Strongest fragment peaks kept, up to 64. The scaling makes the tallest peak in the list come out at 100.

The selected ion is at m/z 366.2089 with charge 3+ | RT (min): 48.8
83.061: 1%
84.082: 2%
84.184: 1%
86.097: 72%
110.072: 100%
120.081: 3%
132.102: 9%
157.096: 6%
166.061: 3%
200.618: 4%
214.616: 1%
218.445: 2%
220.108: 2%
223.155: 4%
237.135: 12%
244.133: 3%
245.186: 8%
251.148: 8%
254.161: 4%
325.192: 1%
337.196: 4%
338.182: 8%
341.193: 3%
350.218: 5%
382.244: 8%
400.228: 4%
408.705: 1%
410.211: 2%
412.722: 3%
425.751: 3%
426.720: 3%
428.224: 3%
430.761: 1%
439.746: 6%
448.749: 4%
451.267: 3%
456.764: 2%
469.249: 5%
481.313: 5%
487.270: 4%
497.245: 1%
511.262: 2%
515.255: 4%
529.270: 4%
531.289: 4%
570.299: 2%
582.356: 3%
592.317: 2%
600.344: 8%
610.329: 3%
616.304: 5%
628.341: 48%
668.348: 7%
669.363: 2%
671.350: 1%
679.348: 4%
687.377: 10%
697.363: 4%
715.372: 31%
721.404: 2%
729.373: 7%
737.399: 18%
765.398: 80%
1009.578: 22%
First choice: SPRSSTVHIL
P(correct): 99%
Modifications: none | Monoisotopic mass: 1095.6037 Da | Mass error: +1.1 ppm | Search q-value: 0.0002 | Species: Homo sapiens | Neutral mass: 1095.605 Da | Order not fixed by the main ion series: none
Fragment ions:
83.061: 1% "?"
84.082: 2% "?"
84.184: 1% "?"
86.097: 72% "imm L/I"
110.072: 100% "imm H"
120.081: 3% "?"
132.102: 9% "y1"
157.096: 6% "a2"
166.061: 3% "?"
200.618: 4% "?"
214.616: 1% "b4^2+"
218.445: 2% "?"
220.108: 2% "?"
223.155: 4% "internal HI-28"
237.135: 12% "internal VH"
244.133: 3% "?"
245.186: 8% "y2"
251.148: 8% "internal HI"
254.161: 4% "internal PR"
325.192: 1% "?"
337.196: 4% "y9^3+"
338.182: 8% "internal TVH"
341.193: 3% "b3"
350.218: 5% "internal VHI"
382.244: 8% "y3"
400.228: 4% "a4"
408.705: 1% "?"
410.211: 2% "b4-18"
412.722: 3% "?"
425.751: 3% "?"
426.720: 3% "b8^2+"
428.224: 3% "b4"
430.761: 1% "?"
439.746: 6% "?"
448.749: 4% "?"
451.267: 3% "internal TVHI"
456.764: 2% "y8^2+"
469.249: 5% "?"
481.313: 5% "y4"
487.270: 4% "?"
497.245: 1% "b5-18"
511.262: 2% "?"
515.255: 4% "b5"
529.270: 4% "internal PRSST"
531.289: 4% "?"
570.299: 2% "?"
582.356: 3% "y5"
592.317: 2% "?"
600.344: 8% "?"
610.329: 3% "?"
616.304: 5% "b6"
628.341: 48% "internal PRSSTV"
668.348: 7% "?"
669.363: 2% "?"
671.350: 1% "?"
679.348: 4% "?"
687.377: 10% "a7"
697.363: 4% "b7-18"
715.372: 31% "b7"
721.404: 2% "?"
729.373: 7% "?"
737.399: 18% "?"
765.398: 80% "?"
1009.578: 22% "y9"

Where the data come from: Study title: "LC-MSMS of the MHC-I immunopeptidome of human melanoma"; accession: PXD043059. In terms of species, the sample is from Homo sapiens. The sample: extract: MHC class I immunoprecipitated peptides. Protease digestion: not performed. Mass spectrometer used: orbitrap.